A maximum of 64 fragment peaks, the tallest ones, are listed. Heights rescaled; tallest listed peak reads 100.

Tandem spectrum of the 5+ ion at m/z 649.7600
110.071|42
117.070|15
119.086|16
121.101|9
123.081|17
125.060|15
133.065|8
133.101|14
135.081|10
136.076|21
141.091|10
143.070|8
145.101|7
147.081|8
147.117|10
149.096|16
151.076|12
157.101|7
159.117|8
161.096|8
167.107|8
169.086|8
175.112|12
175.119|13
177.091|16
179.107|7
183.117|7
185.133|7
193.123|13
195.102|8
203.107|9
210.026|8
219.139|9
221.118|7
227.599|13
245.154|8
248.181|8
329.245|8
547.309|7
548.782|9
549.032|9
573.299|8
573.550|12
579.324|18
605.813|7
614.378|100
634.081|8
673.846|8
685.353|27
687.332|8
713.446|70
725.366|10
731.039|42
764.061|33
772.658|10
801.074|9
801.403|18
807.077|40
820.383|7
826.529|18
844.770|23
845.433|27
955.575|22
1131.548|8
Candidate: (tmt)-VLGDVIEVHGK(tmt)HEERQDEHGFISR (90%)
Formula: C136[13C]8H228N40[15N]2O43
Monoisotopic mass: 3243.7155 Da
Backbone bonds with an ion: 11 of 23
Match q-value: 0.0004
Taxon: Mus musculus
Stretches of unproven order: V1-D4, G10-K11, H12-E13, E14-D17, E18-H19, G20-S23
What each peak is:
b4	614.378
b5	713.446
y16+++	731.039
Imm-H	110.071
y18+++	807.077
y17+++	764.061
y15+++	685.353
y7	845.433
y19+++	844.770
b7	955.575
y5	579.324
b6	826.529
y1	175.119
y11++	687.332
y13++	820.383

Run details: In terms of species, the sample is from Mus musculus. Sample details: strain: C57BL/6N; material: small intestine; extract: glycopeptide enriched (ZIC-HILIC); sex: 5 male and 5 female mice plus pooled reference in one TMT set. Proteins were subjected to digestion with trypsin. These are HCD spectra acquired on Orbitrap Exploris 240.